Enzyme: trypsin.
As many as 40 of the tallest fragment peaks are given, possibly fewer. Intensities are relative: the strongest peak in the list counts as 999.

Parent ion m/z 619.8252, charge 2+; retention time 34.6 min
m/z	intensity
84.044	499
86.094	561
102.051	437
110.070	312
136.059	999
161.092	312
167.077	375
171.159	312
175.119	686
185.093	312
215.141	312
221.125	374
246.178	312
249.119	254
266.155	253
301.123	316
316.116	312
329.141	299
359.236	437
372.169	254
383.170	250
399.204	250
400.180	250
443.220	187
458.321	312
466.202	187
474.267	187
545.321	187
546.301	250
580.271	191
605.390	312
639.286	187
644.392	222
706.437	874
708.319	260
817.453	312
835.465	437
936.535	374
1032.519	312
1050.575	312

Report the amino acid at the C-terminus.
Arginine, written R.

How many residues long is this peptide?
11 amino acid residues.

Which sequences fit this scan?
TSNTETFVAIR
Confidence in the match: 99%

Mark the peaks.
175.119	y1
359.236	y3
458.321	y4
605.390	y5
706.437	y6
835.465	y7
936.535	y8
1050.575	y9
817.453	y7-H2O
1032.519	y9-H2O
161.092	a2
84.044	imm. E-H2O
86.094	imm. L/I

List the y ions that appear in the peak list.
y1, y3, y4, y5, y6, y7, y8 and y9.

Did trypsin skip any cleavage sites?
No.